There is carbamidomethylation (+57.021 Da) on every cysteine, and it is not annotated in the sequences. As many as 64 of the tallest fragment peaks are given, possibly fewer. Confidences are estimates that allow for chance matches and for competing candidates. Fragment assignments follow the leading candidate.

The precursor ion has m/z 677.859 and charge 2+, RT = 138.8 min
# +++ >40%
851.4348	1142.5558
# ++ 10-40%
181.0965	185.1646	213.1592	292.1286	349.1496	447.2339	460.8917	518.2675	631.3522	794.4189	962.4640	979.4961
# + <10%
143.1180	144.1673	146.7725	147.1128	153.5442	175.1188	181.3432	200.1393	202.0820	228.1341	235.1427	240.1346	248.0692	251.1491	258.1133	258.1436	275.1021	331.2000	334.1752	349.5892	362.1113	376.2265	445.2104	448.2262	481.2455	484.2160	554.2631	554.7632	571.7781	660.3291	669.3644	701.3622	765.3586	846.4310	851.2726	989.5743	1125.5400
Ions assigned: 175.1188 is y1 +R, 447.2339 is y4 +ANS, 518.2675 is y5 +A, 631.3522 is y6 +L, 794.4189 is y7 +Y, 851.4348 is y8 +G, 979.4961 is y9 +Q, 1142.5558 is y10 +Y, 571.7781 is y10^2, 213.1592 is b2 +LV, 376.2265 is b3 +Y, 962.4640 is y9-NH3, 481.2455 is y9-H2O^2, 1125.5400 is y10-NH3, 185.1646 is a2, 202.0820 is int NS, 292.1286 is int YQ, 334.1752 is int GYL, 349.1496 is int YQG
Call: LVYQGYLAANSR
Confidence in the match: near certain, 99%
Modified residues: none | Molecular formula: C61H95N17O18 | Theoretical neutral mass: 1353.7041 Da | Matched intensity: 78% | Bonds covered: 8 of 11 | Residues the ladder does not order: L1-V2, A9-S11

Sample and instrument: Sampled organism(s): Homo sapiens. Sample details: strain: U2OS; material: whole cell lysate; method: SILAC (light vs heavy arginine), Q Exactive Top10 DDA. Fragmentation mode: HCD.